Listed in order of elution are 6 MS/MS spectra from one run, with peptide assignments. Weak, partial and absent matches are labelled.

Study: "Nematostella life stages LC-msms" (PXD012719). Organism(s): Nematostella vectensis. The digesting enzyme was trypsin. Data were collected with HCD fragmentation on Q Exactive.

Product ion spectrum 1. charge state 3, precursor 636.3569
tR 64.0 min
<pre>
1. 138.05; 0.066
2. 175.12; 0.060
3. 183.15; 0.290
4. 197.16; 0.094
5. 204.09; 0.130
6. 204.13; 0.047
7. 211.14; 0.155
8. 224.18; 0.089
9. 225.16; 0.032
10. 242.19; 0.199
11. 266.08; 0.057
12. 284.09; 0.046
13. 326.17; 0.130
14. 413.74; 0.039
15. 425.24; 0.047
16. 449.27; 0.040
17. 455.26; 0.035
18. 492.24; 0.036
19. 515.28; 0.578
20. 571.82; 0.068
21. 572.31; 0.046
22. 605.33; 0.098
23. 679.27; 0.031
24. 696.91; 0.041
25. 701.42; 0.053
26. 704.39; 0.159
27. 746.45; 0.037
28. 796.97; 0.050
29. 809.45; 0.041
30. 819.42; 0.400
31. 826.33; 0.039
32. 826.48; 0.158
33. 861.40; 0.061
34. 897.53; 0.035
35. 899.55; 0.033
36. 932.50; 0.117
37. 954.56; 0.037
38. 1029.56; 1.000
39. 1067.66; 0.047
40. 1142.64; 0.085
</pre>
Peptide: AN[Deamidated]GATVSVGIHPSKVEIVK 55%
Fragment annotation:
696.91	y13++
746.45	y14++
796.97	y15++
899.55	y8+

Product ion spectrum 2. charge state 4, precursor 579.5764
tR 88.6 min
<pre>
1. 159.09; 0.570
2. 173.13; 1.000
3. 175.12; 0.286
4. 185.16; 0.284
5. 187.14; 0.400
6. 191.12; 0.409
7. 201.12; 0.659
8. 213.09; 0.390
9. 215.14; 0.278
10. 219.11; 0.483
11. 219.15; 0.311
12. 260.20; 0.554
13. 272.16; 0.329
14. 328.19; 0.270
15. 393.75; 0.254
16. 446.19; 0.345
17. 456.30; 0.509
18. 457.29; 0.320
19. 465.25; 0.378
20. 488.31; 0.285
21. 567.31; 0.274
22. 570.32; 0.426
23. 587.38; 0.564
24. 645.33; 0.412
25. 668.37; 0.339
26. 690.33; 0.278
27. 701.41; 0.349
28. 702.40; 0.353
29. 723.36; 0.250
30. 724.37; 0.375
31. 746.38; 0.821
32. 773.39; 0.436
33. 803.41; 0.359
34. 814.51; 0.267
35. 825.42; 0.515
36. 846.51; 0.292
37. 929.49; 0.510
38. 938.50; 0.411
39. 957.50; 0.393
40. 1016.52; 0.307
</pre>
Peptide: TIRYPDPNIKVNDTVVIDIK at M+2 80%
Fragment annotation:
187.14	a2+
215.14	b2+
260.20	y2+
328.19	internal VID
488.31	y4+
587.38	y5+
746.38	b6+

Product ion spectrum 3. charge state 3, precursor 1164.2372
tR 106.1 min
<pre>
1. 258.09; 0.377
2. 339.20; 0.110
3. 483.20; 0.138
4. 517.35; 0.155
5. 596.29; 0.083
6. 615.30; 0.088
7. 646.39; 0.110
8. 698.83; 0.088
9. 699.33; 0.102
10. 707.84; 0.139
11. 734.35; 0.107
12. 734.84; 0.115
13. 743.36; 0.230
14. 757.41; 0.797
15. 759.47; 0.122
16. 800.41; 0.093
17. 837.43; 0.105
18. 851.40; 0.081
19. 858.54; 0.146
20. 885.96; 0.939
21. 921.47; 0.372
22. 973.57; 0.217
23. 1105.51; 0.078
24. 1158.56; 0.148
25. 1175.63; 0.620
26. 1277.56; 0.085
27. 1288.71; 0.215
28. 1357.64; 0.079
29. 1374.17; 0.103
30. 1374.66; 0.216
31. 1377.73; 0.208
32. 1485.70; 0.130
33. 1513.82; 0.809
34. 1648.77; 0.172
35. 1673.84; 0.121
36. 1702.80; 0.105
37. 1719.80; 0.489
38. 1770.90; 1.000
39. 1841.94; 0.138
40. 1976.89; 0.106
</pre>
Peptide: TLLDGDKGPNTGGMGAYAPC[Carbamidomethyl]PQISDDVLETIKR at M+1 99%
Modifications: carbamidomethylation on C20
Calculated monoisotopic mass: 3488.6916 Da
Intensity explained: 93%
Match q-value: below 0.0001
Fragment annotation:
258.09	internal PC[Carbamidomethyl]
339.20	internal PQI
483.20	internal PC[Carbamidomethyl]PQ
517.35	y4+
596.29	internal PC[Carbamidomethyl]PQI
615.30	b6+
646.39	y5+
698.83	b15-H2O++
699.33	b15-NH3++
707.84	b15++
734.35	b16-H2O++
734.84	b16-NH3++
743.36	b16++
757.41	y13++
759.47	y6+
800.41	b8+
837.43	y14++
851.40	b18-H2O++
858.54	y7+
885.96	y15++
921.47	y16++
973.57	y8+
1175.63	y10+
1288.71	y11+
1357.64	b14+
1374.17	y26++
1374.66	y26++ isotope
1485.70	b16+
1513.82	y13+
1648.77	b17+
1673.84	y14+
1719.80	b18+
1770.90	y15+
1841.94	y16+
1976.89	b20+

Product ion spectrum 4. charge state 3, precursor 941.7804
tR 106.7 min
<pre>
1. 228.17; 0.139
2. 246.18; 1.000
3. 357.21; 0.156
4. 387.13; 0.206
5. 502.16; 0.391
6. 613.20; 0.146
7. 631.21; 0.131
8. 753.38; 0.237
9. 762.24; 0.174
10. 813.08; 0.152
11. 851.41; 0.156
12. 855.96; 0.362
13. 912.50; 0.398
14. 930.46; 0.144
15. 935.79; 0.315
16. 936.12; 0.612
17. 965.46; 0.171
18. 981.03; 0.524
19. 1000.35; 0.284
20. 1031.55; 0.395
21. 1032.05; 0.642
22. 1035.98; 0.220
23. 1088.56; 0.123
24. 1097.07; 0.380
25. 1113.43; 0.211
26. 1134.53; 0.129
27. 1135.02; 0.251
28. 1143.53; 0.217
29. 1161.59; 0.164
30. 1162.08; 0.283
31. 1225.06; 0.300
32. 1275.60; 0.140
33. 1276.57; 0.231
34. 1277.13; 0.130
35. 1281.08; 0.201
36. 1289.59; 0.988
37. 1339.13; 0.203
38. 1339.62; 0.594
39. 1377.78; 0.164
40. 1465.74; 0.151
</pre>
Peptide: C[Pyro-carbamidomethyl]KDDEMTHLYTLIVRPDNTYEVK 70%
Fragment annotation:
228.17	y2-H2O+
246.18	y2+
357.21	y3-H2O+
387.13	b3+
502.16	b4+
613.20	b5-H2O+
631.21	b5+
753.38	y6+
762.24	b6+
813.08	y20+++
851.41	y21+++
855.96	y14++
912.50	y15++
935.79	precursor-H2O+++
936.12	precursor-NH3+++
965.46	y8+
981.03	y16++
1000.35	b8+
1031.55	y17++
1032.05	y17++ isotope
1035.98	b17++
1088.56	y18-NH3++
1097.07	y18++
1113.43	b9+
1134.53	b19-H2O++
1135.02	b19-NH3++
1143.53	b19++
1161.59	y19++
1225.06	b20++
1281.08	b21-NH3++
1289.59	b21++

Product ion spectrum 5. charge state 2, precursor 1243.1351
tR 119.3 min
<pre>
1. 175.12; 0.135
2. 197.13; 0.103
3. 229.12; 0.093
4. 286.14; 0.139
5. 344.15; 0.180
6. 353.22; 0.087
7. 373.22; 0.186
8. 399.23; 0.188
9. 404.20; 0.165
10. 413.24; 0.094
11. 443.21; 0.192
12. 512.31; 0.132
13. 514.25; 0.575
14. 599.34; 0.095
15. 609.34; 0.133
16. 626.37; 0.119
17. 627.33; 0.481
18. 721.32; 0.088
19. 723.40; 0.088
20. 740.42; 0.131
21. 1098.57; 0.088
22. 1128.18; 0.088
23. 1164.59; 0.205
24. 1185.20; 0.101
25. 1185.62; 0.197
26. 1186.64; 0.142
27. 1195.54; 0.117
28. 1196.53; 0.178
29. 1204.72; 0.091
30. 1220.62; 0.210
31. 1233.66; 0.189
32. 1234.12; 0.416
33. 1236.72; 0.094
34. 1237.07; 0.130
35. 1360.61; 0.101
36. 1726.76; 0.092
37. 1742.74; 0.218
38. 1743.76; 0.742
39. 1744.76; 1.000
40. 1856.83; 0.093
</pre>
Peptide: GVPVIC[Carbamidomethyl]ATQMLESMVQNPRPTR at M+1 90%
Modifications: carbamidomethylation on C6
Calculated monoisotopic mass: 2483.2447 Da
Intensity explained: 23%
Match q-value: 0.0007
Fragment annotation:
175.12	y1+
353.22	b4+
373.22	y3+
609.34	y5-NH3+
626.37	y5+
723.40	y6-NH3+
740.42	y6+
1098.57	y9+
1164.59	y20++
1185.62	y10+
1234.12	precursor-NH3++

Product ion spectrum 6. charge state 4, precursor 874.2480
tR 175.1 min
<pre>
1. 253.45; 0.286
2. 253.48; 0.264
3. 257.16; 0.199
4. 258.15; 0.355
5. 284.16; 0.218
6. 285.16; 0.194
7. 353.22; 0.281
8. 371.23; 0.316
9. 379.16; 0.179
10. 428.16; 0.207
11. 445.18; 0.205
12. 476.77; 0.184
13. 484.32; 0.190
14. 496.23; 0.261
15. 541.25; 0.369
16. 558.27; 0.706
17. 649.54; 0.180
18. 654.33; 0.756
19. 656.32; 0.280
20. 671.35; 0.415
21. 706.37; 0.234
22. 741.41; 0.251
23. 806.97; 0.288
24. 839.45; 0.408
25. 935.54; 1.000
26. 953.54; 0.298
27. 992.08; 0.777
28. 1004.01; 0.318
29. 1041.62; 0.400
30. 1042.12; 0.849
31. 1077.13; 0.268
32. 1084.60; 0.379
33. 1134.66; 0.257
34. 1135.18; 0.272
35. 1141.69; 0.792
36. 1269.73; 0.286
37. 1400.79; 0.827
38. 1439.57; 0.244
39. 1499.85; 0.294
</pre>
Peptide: AMAGNIIPAIATTNAVISGIIVMQGLNILAGKLDK at M+2 75% / AMAGNIIPAIATTN[Deamidated]AVISGIIVMQGLNILAGKLDK at M+1 15%
Either deamidation, or the instrument picked a heavier isotope.
Fragment annotation, taking the likeliest candidate:
353.22	internal PAIA
428.16	b5-NH3+
445.18	b5+
541.25	b6-NH3+
558.27	b6+
654.33	b7-NH3+
671.35	b7+
806.97	y15++
839.45	b9+
935.54	y18++
992.08	y19++
1041.62	y20++
1042.12	y20++ isotope
1077.13	y21++
1141.69	y11+
1269.73	y12+
1400.79	y13+
1499.85	y14+